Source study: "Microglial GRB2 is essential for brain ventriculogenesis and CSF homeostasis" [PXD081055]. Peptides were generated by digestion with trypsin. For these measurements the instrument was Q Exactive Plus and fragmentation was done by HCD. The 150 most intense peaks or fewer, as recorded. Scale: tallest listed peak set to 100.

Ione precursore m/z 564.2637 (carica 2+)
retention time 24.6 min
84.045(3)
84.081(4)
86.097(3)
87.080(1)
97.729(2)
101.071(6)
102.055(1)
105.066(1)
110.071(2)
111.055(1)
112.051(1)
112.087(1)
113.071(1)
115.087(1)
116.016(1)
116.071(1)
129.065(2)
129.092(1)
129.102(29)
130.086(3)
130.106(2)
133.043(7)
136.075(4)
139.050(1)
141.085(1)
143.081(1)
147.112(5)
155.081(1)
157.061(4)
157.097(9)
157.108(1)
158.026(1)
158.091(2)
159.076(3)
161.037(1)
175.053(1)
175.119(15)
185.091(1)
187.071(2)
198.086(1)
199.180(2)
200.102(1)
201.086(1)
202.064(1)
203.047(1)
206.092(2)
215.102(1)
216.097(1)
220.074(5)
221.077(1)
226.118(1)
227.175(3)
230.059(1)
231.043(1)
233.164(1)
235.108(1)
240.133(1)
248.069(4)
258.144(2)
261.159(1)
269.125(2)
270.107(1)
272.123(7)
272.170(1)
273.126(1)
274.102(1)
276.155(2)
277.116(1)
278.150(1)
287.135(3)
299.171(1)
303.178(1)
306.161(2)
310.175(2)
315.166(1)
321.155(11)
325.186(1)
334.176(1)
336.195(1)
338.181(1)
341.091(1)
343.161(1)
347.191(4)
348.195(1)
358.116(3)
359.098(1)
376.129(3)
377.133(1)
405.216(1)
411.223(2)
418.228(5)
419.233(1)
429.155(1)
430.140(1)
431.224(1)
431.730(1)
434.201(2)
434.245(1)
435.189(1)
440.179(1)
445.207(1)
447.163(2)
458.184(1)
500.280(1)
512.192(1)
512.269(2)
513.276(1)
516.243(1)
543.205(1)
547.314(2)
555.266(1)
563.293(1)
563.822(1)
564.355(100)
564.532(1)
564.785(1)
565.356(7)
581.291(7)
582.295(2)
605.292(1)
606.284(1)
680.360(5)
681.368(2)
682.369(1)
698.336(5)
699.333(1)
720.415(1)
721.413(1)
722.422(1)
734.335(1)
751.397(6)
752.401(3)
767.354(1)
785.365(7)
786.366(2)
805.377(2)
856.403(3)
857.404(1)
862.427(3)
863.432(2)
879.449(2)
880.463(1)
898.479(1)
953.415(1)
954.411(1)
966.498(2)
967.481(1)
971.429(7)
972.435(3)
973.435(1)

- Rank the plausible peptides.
  1. GVDASGETTYK (confident)

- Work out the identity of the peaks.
  imm E-18	84.045
imm K-17	84.081
imm E	102.055
a(2)	129.102
y(1)-17	130.086
a(2) 13C	130.106
imm Y	136.075
y(1)	147.112
b(2)	157.097
internal-ASG-18	198.086
internal-ASG	216.097
b(3)	272.123
b(3) 13C	273.126
internal-DAS	274.102
y(2)	310.175
a(4)	315.166
b(4)	343.161
y(3)	411.223
y(4)	512.269
y(4) 13C	513.276
y(6)	698.336
y(7)-18	767.354
y(7)	785.365
y(7) 13C	786.366
y(8)	856.403
y(8) 13C	857.404
y(9)-18	953.415
y(9)-18 13C	954.411
y(9)	971.429
y(9) 13C	972.435
y(9) 13C2	973.435
Likely also present: C(cam)SQAVYAAEK (2+, m/z 563.76): b(2) 248.069, y(2) 276.155, y(3) 347.191, b(3) 376.129, y(4) 418.228, b(4) 447.163, y(5) 581.291, y(6) 680.360, y(7) 751.397, y(8) 879.449